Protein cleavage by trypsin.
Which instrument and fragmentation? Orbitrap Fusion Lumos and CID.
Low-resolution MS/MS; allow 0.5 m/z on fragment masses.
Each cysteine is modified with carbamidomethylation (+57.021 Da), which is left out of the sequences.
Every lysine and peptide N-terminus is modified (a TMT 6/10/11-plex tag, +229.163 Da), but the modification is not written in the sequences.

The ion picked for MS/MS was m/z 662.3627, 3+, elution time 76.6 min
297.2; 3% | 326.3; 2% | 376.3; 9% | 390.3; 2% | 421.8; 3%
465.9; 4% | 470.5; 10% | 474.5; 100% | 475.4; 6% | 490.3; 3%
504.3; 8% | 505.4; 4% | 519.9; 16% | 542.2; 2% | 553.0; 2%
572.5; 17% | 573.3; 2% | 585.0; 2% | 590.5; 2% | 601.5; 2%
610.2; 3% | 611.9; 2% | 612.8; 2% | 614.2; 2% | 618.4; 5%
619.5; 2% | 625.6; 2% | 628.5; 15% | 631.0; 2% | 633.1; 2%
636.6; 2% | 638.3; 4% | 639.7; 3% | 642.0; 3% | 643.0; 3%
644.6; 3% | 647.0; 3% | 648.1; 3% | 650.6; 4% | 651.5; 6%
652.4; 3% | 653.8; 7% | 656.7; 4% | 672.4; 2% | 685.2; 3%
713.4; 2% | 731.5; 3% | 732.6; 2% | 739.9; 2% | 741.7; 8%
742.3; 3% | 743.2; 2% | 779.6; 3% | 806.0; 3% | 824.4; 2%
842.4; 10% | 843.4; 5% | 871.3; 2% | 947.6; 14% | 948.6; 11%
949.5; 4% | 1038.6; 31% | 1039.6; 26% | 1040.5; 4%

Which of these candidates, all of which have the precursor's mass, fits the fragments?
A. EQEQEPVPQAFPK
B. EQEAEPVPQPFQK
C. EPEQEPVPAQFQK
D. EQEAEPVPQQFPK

The answer is C, EPEQEPVPAQFQK. The number of matched b and y ions is 2 for A, 6 for B, 14 for C and 3 for D.

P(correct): 99%
Fragment matches:
- y1, 376.3
- b6^2, 470.5
- y6^2, 474.5
- y2, 504.3
- b7^2, 519.9
- y8^2, 572.5
- y3, 651.5
- y3 iso1, 652.4
- b4, 713.4
- b5, 842.4
- b5 iso1, 843.4
- y6, 947.6
- y6 iso1, 948.6
- b7, 1038.6